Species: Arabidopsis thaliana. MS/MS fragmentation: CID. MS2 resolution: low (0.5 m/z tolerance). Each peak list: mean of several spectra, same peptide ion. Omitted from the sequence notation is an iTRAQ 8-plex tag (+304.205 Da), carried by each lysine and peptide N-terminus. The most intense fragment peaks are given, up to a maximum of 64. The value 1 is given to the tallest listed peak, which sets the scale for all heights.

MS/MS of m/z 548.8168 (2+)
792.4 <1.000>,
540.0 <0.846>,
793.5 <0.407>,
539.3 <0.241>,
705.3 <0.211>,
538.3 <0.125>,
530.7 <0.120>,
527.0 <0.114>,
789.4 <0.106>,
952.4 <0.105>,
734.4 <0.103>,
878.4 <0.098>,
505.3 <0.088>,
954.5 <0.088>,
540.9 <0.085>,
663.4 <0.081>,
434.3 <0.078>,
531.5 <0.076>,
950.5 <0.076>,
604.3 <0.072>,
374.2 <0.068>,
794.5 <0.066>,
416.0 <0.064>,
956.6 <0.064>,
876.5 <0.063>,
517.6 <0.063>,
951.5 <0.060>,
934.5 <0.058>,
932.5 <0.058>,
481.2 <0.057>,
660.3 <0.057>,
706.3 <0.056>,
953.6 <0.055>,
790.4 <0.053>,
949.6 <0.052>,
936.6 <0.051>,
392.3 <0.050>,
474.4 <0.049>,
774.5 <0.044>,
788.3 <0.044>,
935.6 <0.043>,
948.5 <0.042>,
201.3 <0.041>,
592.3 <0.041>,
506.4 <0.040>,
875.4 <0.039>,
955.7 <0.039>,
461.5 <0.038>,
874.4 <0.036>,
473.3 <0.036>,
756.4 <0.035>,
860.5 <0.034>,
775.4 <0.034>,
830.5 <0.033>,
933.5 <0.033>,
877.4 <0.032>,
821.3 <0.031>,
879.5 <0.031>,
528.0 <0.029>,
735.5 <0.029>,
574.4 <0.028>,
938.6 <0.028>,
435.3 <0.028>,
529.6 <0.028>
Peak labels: 505.3: y(5); 604.3: y(6); 705.3: y(7); 392.3: b(1); 592.3: b(3); 663.4: b(4); 734.4: b(5); 821.3: b(6); 574.4: b(3)-H2O; 540.0: precursor-H2O 2+; 506.4: y(5) M+1; 706.3: y(7) M+1; 735.5: b(5) M+1
Likeliest peptide: STVAASTR (prob. 99%)
Theoretical neutral mass: 1095.6191 Da | Share of listed intensity explained: 28% | From protein: Membrane-associated protein VIPP1, chloroplastic (VIPP1, O80796) | Protein positions: 301-308